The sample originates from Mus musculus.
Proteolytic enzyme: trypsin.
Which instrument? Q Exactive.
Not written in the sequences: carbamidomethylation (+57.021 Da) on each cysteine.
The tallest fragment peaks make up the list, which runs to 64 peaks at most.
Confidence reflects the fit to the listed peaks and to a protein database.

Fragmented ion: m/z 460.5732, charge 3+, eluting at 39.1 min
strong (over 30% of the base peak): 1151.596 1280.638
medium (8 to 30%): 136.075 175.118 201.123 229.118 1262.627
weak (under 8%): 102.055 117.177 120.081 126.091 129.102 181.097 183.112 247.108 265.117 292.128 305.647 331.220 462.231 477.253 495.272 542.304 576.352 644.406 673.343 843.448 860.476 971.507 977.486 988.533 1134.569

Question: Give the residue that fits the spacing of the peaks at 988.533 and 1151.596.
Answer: That is a gap of 163.063, so it matches tyrosine (Y) (residue mass 163.063).

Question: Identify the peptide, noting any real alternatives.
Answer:
#1 VEYQK[Acetyl]MVERR | very high

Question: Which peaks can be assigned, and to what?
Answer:
  102.055 immonium E
  126.091 immonium K(ac)-NH3
  136.075 immonium Y
  175.118 y1+
  201.123 a2+
  229.118 b2+
  292.128 internal YQ
  331.220 y2+
  462.231 internal YQK[Acetyl]
  542.304 y4-NH3+
  673.343 y5-NH3+
  843.448 y6-NH3+
  860.476 y6+
  971.507 y7-NH3+
  988.533 y7+
  1134.569 y8-NH3+
  1151.596 y8+
  1262.627 y9-H2O+
  1280.638 y9+